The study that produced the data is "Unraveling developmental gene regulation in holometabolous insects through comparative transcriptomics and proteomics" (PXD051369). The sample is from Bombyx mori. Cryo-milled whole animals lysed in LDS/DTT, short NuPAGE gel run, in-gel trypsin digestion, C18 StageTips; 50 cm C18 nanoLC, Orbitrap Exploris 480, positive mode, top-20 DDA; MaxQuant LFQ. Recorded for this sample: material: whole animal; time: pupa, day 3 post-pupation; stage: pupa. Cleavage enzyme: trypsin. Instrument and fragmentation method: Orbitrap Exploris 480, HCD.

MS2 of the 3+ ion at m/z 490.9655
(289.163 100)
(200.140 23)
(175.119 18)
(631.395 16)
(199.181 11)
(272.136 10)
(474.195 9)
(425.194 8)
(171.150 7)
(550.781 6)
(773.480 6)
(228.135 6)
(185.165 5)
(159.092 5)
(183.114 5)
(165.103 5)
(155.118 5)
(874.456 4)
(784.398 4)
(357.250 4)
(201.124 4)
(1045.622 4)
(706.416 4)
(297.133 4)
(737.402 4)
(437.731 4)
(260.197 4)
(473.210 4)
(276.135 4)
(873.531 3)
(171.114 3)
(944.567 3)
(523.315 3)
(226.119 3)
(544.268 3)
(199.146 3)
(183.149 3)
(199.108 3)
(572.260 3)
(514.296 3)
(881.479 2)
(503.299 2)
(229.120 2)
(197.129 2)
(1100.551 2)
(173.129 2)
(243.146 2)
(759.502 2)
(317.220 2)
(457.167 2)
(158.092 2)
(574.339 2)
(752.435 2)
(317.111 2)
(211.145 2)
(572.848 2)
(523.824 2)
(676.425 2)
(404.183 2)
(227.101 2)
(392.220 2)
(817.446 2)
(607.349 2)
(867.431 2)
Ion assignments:
m/z 175.119: y1
m/z 631.395: y5
m/z 759.502: y6
m/z 873.531: y7
m/z 944.567: y8
m/z 1045.622: y9
m/z 523.315: y9^2
m/z 572.848: y10^2
m/z 228.135: b2
m/z 158.092: y1-NH3
m/z 200.140: a2
Proposed sequence: NIVVTANKPIVFR
Posterior probability: 99%
Elemental formula: C68H115N19O17
Monoisotopic mass: 1469.8718 Da
Precursor error: +1.9 ppm
Share of listed intensity explained: 22%
Bonds covered: 8 of 12
From protein: JmjC domain-containing protein (101747156, A0A8R2AML1)
Position in protein: 11-23
Measured neutral mass: 1469.875 Da